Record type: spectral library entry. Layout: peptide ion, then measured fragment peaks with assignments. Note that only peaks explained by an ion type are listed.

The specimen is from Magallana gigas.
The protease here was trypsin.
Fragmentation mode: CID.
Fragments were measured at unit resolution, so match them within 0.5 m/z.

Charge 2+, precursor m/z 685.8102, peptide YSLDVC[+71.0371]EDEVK
m/z: 793.32 | I: 999 y6
m/z: 1007.35 | I: 478 y8
m/z: 560.57 | I: 408 y9 2+
m/z: 676.57 | I: 407 prec-H2O 2+
m/z: 892.41 | I: 340 y7
m/z: 794.33 | I: 301 y6 isotope
m/z: 1120.43 | I: 293 y9
m/z: 578.29 | I: 211 b5
m/z: 1008.34 | I: 176 y8 isotope
m/z: 479.25 | I: 159 b4
m/z: 619.19 | I: 153 y5
m/z: 1121.44 | I: 147 y9 isotope
m/z: 893.38 | I: 110 y7 isotope
m/z: 346.22 | I: 95 b3-H2O
m/z: 490.23 | I: 93 y4
m/z: 1207.53 | I: 90 y10
m/z: 550.27 | I: 85 a5
m/z: 251.14 | I: 76 b2
m/z: 579.36 | I: 72 b5 isotope
m/z: 397.18 | I: 69 y6 2+
m/z: 604.40 | I: 68 y10 2+
m/z: 1125.43 | I: 65 b9
m/z: 223.08 | I: 51 a2
m/z: 1224.52 | I: 50 b10
Assignment confidence: good, 90%

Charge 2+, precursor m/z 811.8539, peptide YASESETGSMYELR
m/z: 802.93 | I: 999 prec-H2O 2+
m/z: 855.39 | I: 748 y7
m/z: 956.38 | I: 677 y8
m/z: 1172.48 | I: 485 y10
m/z: 694.91 | I: 395 y12 2+
m/z: 580.28 | I: 368 y4
m/z: 1085.42 | I: 321 y9
m/z: 798.32 | I: 320 y6
m/z: 957.38 | I: 319 y8 isotope
m/z: 856.34 | I: 265 y7 isotope
m/z: 711.36 | I: 242 y5
m/z: 750.32 | I: 237 b7-H2O
m/z: 1173.44 | I: 205 y10 isotope
m/z: 417.30 | I: 177 y3
m/z: 799.48 | I: 167 y6 isotope
m/z: 1388.55 | I: 159 y12
m/z: 433.19 | I: 151 b4-H2O
m/z: 577.83 | I: 145 y10-H2O 2+
m/z: 581.35 | I: 142 y4 isotope
m/z: 1086.43 | I: 131 y9 isotope
m/z: 781.32 | I: 126 y6-NH3
m/z: 649.26 | I: 123 b6-H2O
Assignment confidence: firm, 99%